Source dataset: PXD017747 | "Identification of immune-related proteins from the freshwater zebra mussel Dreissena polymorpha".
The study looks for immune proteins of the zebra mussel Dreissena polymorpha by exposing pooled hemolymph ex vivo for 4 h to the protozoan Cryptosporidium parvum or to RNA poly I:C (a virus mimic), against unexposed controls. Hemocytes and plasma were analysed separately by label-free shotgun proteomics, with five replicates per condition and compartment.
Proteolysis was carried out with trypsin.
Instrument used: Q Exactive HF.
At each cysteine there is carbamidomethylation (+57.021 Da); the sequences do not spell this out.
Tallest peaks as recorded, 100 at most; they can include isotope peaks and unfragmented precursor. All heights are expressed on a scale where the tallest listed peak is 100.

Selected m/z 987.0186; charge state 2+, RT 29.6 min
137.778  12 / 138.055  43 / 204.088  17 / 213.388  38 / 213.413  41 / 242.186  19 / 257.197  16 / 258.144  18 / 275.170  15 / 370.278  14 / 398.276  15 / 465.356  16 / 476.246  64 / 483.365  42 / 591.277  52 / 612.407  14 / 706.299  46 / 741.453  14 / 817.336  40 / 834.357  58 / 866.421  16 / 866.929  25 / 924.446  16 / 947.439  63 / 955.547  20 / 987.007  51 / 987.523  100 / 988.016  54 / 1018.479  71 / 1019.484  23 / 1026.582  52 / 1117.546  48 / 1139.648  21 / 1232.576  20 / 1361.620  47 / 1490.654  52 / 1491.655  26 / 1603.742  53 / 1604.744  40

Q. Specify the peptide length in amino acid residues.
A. 17 residues in total.

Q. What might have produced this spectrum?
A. IKKLEEDVAIQDDSNQK
Conf.: very likely
Runners-up: none found

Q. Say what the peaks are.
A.
mz,ion
275.170,y2
476.246,y4
591.277,y5
706.299,y6
834.357,y7
947.439,y8
1018.479,y9
1117.546,y10
1232.576,y11
1361.620,y12
1490.654,y13
1603.742,y14
866.421,y15^2
242.186,b2
370.278,b3
483.365,b4
612.407,b5
741.453,b6
955.547,b8
1026.582,b9
258.144,y2-NH3
817.336,y7-NH3
465.356,b4-H2O
987.007,prec^2
257.197,int. KK
866.929,y15^2 iso1
1019.484,y9 iso1
1491.655,y13 iso1
1604.744,y14 iso1

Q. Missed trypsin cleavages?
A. 2, located after K2 and K3.

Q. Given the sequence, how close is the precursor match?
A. Calculated m/z 987.0129 implies an error of +5.7 ppm.